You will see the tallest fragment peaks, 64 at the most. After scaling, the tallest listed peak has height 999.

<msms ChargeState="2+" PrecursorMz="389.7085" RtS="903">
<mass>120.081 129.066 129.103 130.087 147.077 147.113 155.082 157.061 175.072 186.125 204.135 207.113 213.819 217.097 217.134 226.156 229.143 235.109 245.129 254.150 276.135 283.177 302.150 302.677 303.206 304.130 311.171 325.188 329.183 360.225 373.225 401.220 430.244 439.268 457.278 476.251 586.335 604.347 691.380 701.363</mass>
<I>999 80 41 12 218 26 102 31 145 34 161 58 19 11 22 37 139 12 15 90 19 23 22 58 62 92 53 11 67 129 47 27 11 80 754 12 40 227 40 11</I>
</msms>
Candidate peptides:
* SSFPGVGK [almost certain]
Chemical formula: C35H55N9O11 | Calculated monoisotopic mass: 777.4021 Da | Error: +0.4 ppm | Matched intensity: 89% | Residues the ladder does not order: none
Peak labels: 120.08 -> immonium F | 129.10 -> y1-H2O | 130.09 -> y1-NH3 | 147.08 -> a2 | 147.11 -> y1 | 155.08 -> int(PG) | 157.06 -> b2-H2O | 175.07 -> b2 | 186.13 -> y2-H2O | 204.14 -> y2 | 207.11 -> int(SF-CO) | 217.10 -> int(SF-H2O) | 217.13 -> int(FP-CO) | 229.14 -> y5^2+ | 235.11 -> int(SF) | 245.13 -> int(FP) | 254.15 -> int(PGV) | 302.15 -> int(FPG) | 302.68 -> y6^2+ | 303.21 -> y3 | 304.13 -> b3-H2O | 311.17 -> int(PGVG) | 360.23 -> y4 | 401.22 -> int(FPGV) | 457.28 -> y5 | 604.35 -> y6 | 691.38 -> y7

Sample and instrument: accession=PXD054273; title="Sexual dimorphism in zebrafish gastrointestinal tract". The biological material was derived from Danio rerio. Sample conditions: material: gastrointestinal tract. Protease used: trypsin. Fragmentation by HCD; spectra measured on Q Exactive HF.